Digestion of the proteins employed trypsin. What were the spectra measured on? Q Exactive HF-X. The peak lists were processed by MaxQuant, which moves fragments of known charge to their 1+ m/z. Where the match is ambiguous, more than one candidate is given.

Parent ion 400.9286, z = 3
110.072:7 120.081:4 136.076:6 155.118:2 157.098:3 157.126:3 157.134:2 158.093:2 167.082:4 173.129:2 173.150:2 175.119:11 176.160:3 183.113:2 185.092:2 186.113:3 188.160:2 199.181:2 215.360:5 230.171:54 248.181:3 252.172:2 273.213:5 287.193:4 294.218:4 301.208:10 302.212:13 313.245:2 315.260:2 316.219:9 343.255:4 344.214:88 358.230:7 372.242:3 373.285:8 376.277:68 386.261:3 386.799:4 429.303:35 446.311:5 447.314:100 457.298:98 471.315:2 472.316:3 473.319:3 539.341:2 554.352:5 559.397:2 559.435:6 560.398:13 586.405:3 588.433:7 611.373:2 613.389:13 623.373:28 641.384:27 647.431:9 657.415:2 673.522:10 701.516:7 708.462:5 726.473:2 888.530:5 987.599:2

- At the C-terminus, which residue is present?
  Lysine (K).

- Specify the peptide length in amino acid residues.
  7 residues.

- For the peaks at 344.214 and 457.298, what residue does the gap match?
  Observed 113.084, residue mass 113.084, matched to leucine or isoleucine (L/I).

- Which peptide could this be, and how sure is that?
  [+229.1629]-NLPSLAK[+229.1629]
ID confidence: firm
Close rivals: nothing close

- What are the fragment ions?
  internal PS-CO 157.098
internal PS-H2O 167.082
internal PS 185.092
tag ion 230.171
a(1) 316.219
b(1) 344.214
y(1) 376.277
a(2) 429.303
y(2) 447.314
b(2) 457.298
b(3) 554.352
y(3) 560.398
a(4) 613.389
b(4)-H2O 623.373
b(4) 641.384
y(4) 647.431
y(5)-H2O 726.473